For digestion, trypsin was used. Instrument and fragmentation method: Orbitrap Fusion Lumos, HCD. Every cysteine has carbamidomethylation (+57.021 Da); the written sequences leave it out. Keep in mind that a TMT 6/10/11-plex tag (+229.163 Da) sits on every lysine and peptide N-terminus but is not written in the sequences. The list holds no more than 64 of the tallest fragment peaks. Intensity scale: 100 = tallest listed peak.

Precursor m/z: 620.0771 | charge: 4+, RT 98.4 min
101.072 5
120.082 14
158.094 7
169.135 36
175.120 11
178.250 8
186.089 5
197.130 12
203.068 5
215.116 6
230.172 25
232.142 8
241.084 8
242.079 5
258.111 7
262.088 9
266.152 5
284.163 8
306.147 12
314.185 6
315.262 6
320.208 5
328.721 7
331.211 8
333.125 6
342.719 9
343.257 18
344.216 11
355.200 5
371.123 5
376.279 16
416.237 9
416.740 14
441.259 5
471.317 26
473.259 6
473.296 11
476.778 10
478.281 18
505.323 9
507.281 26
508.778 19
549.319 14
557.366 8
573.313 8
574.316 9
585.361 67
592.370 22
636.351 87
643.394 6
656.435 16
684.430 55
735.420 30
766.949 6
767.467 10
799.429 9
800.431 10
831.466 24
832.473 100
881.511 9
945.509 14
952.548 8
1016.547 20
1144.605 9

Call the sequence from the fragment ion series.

For the precursor at m/z 620.0771 in charge state 4+, the neutral mass is 2476.279 Da.

The y ladder begins at 19.018 (water plus a proton) and is read from the C-terminus:
y1 175.120: +156.102 = R
y2 232.142: +57.022 = G
y3 331.211: +99.069 = V
y4 478.281: +147.070 = F
y5 549.319: +71.038 = A
y6 636.351: +87.032 = S
y7 735.420: +99.069 = V
y8 832.473: +97.053 = P
Mass difference, last y ion to MH+: 1644.81 = an unassigned stretch

From a start of one proton (1.007), the b ions read from the N-terminal end:
b1 343.257: +342.250 = L/I with the terminal +229.16
b2 471.317: +128.060 = Q
b3 585.361: +114.044 = N
b4 684.430: +99.069 = V
b5 831.466: +147.036 = M(+15.99)
b6 945.509: +114.043 = N
b7 1016.547: +71.038 = A
b8 1144.605: +128.058 = Q

Joining the ladders at b 1144.605 and y 832.473: 501.22 = an unassigned stretch

Result: LQNVM[Oxidation]NAQ<gap 501.22>PVSAFVGR, incomplete where a mass is shown. Each L may be isoleucine.

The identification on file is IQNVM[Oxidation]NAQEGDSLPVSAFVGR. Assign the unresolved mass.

EGDSL weighs 501.207, for the gap of 501.22.
The peptide's calculated mass is 2476.258 Da.

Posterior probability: 99%
Peak assignments: imm. Q (101.072) | imm. F (120.082) | y1-NH3+ (158.094) | internal-PV-CO (169.135) | y1+ (175.120) | internal-NA (186.089) | internal-PV (197.130) | internal-DS (203.068) | y2-NH3+ (215.116) | cleaved tag (230.172) | y2+ (232.142) | internal-QE (258.111) | internal-M[Oxidation]N (262.088) | internal-PVS-H2O (266.152) | internal-PVS (284.163) | internal-SAF (306.147) | y3-NH3+ (314.185) | a1+ (315.262) | y3+ (331.211) | internal-M[Oxidation]NA (333.125) | b1+ (343.257) | internal-PVSA (355.200) | y8++ (416.740) | b2+ (471.317) | y4+ (478.281) | y5+ (549.319) | a3+ (557.366) | y11++ (574.316) | b3+ (585.361) | y6+ (636.351) | a4+ (656.435) | b4+ (684.430) | y7+ (735.420) | b5-CH4SO+ (767.467) | b5+ (831.466) | y8+ (832.473) | b6-CH4SO+ (881.511) | b6+ (945.509) | b7-CH4SO+ (952.548) | b7+ (1016.547) | b8+ (1144.605)